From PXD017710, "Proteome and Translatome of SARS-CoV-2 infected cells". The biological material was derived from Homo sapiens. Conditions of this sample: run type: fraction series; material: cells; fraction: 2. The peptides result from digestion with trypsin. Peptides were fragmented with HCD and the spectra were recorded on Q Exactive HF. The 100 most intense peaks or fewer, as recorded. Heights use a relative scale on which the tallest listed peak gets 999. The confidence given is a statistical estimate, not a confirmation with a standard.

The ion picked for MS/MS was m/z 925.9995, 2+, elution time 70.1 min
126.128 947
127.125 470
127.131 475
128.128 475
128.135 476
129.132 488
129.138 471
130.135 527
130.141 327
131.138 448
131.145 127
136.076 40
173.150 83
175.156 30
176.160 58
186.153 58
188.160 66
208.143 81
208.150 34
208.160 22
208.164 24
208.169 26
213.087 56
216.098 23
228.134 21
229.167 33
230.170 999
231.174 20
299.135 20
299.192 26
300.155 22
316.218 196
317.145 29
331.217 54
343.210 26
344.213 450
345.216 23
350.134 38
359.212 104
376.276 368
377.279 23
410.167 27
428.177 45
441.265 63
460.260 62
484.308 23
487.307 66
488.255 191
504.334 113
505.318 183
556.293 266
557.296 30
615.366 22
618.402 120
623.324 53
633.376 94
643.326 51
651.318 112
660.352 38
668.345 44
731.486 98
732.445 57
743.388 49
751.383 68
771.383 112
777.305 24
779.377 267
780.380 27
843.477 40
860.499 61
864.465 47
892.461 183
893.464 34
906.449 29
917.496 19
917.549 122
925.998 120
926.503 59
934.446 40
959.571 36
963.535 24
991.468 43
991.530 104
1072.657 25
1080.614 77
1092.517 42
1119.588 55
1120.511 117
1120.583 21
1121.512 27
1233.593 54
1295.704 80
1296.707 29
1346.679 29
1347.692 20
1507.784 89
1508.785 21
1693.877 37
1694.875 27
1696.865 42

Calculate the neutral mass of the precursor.
With 1.00728 as the proton mass, (m/z − 1.00728) × 2 = 1849.984 Da.

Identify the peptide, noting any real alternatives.
(tmt)-NPDSQYGELIEK(tmt) (prob. 99%)

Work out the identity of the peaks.
y1+ (376.276); y2+ (505.318); y3+ (618.402); y4+ (731.486); y6+ (917.549); y7+ (1080.614); y9+ (1295.704); y11+ (1507.784); b1+ (344.213); b2+ (441.265); b3+ (556.293); b4+ (643.326); b5+ (771.383); b6+ (934.446); b7+ (991.468); b8+ (1120.511); b9+ (1233.593); b10+ (1346.679); y2-H2O+ (487.307); a1+ (316.218); a5+ (743.388); a6+ (906.449); a8+ (1092.517); precursor++ (925.998); GEL internal (300.155); YGE internal (350.134); PDSQ internal (428.177); immonium Y (136.076); whole tag (230.170); reporter ion (126.128); reporter ion (127.125); reporter ion (127.131); reporter ion (128.128); reporter ion (128.135); reporter ion (129.132); reporter ion (129.138); reporter ion (130.135); reporter ion (130.141); reporter ion (131.138); reporter ion (131.145); whole tag 13C (231.174); b1+ 13C (345.216); y1+ 13C (377.279); b3+ 13C (557.296); precursor++ 13C (926.503); b8+ 13C (1121.512); y9+ 13C (1296.707); y11+ 13C (1508.785)
Likely co-fragmented peptide: (tmt)-EEYQLVQVEQK(tmt) (2+), giving b2+ (488.255); y2+ (504.334); y3+ (633.376); b3+ (651.318); y4+ (732.445); b4+ (779.377); y5+ (860.499); b5+ (892.461); y6+ (959.571); b6+ (991.530); y7+ (1072.657); b7+ (1119.588); b9+ (1347.692)